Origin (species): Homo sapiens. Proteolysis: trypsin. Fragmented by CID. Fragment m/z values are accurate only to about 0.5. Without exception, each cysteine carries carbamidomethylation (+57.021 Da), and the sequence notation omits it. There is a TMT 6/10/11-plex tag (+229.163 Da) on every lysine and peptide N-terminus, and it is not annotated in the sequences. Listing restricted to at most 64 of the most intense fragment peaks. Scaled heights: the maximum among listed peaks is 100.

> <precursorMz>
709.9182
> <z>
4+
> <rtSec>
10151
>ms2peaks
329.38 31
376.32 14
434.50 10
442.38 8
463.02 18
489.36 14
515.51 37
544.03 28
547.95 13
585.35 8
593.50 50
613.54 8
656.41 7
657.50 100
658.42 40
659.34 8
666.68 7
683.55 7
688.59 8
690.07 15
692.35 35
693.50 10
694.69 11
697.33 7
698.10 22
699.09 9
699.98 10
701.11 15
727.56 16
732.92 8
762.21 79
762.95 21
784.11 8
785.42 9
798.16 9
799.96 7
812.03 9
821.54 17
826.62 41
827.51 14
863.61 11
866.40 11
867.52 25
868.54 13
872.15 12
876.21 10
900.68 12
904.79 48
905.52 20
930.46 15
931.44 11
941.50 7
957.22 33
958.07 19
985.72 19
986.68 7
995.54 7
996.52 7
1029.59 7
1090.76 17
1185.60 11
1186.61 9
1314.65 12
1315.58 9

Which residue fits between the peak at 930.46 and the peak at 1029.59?
The residue mass of valine (V) is 99.07, which matches the gap of 99.13.

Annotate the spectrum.
y1 376.32 | y2 489.36 | y4 657.50 | y4²⁺ 329.38 | y6 867.52 | y6²⁺ 434.50 | y7²⁺ 463.02 | y9²⁺ 547.95 | y10²⁺ 613.54 | y13²⁺ 762.21 | y14²⁺ 826.62 | y15²⁺ 876.21 | y16²⁺ 904.79 | b2 442.38 | b6 930.46 | b7 1029.59 | b7²⁺ 515.51 | b9 1185.60 | b9²⁺ 593.50 | b10 1314.65 | b14²⁺ 872.15 | b15²⁺ 900.68 | b16²⁺ 957.22 | b17²⁺ 985.72 | b19²⁺ 1090.76 | y4 M+1 658.42 | y6 M+1 868.54 | b6 M+1 931.44 | b9 M+1 1186.61 | b10 M+1 1315.58

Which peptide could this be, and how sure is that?
IVSWSQVGVEPSIMGIGPIPAIK
Assignment confidence: 0.99

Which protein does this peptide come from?
Acetyl-CoA acetyltransferase, cytosolic (ACAT2, Q9BWD1), residues 280 to 302.

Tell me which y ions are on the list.
y1, y2, y4, y6, y7, y9, y10, y13, y14, y15 and y16.

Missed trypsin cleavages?
No.

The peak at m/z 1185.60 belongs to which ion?
The peak at m/z 1185.60 comes from b9, that is, the first 9 residues (IVSWSQVGV), charge 1+.